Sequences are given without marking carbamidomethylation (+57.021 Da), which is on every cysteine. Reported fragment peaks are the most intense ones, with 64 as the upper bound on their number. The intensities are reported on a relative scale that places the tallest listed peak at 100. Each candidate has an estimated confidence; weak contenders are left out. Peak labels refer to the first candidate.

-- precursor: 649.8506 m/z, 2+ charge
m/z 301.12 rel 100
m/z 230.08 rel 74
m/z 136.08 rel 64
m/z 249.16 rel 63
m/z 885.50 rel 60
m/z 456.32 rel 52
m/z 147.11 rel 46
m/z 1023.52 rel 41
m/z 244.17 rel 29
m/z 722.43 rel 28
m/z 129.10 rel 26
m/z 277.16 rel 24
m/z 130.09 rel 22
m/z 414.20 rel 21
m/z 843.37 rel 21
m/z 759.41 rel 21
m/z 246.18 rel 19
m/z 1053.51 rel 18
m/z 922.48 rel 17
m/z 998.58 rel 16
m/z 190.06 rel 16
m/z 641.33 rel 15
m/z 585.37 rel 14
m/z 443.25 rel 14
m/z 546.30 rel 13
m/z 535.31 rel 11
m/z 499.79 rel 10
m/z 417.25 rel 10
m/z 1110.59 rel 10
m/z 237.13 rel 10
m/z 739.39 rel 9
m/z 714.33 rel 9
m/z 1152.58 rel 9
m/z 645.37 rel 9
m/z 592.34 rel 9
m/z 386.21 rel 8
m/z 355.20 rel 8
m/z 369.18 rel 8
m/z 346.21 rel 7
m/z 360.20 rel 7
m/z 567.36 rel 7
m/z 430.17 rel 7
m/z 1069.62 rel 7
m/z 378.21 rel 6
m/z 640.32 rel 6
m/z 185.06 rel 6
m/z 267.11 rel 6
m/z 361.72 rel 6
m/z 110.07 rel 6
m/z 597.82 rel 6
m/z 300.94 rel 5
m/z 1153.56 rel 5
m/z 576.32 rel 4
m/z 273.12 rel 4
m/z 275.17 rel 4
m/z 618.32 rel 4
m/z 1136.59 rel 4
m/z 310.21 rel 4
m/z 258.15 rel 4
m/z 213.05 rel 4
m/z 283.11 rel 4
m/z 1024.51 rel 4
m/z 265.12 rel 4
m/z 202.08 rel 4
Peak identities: 147.11 (y1), 246.18 (y2), 456.32 (y4), 585.37 (y5), 722.43 (y6), 361.72 (y6++), 885.50 (y7), 443.25 (y7++), 998.58 (y8), 499.79 (y8++), 1069.62 (y9), 535.31 (y9++), 592.34 (y10++), 230.08 (b2), 301.12 (b3), 414.20 (b4), 714.33 (b6), 843.37 (b7), 1053.51 (b9), 1152.58 (b10), 129.10 (y1-H2O), 130.09 (y1-NH3), 567.36 (y5-H2O), 213.05 (b2-NH3), 283.11 (b3-H2O), 202.08 (a2), 273.12 (a3), 386.21 (a4), 641.33 (prec-NH3++), 267.11 (int(HE)), 310.21 (int(PLV)), 110.07 (immonium H), 136.08 (immonium Y)
Top candidate: DNAIYHEPLVK
Certainty: 99%
Modified residues: none
Formula: C59H91N15O18
Explained intensity: 66%
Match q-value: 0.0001
Source protein: Lipoprotein (metQ, A0A1D2KXD6)
Residues: 214-224
Stretches of unproven order: P8-L9
Probably mixed in: YLTYNVEAAQK [z=2] - 275.17 (y2), 277.16 (b2), 346.21 (y3), 378.21 (b3), 417.25 (y4), 546.30 (y5), 645.37 (y6), 759.41 (y7), 922.48 (y8), 1023.52 (y9)

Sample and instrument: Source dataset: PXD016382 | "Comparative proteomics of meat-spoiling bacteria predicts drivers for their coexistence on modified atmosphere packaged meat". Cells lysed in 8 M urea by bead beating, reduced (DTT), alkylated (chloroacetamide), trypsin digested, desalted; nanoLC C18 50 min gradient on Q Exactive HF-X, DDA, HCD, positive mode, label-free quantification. Experimental condition: material: bacterial cells; medium: meat simulation medium; time: exponential growth phase. The protease here was trypsin. The mass spectrometer used was Q Exactive HF-X, with HCD as the fragmentation method.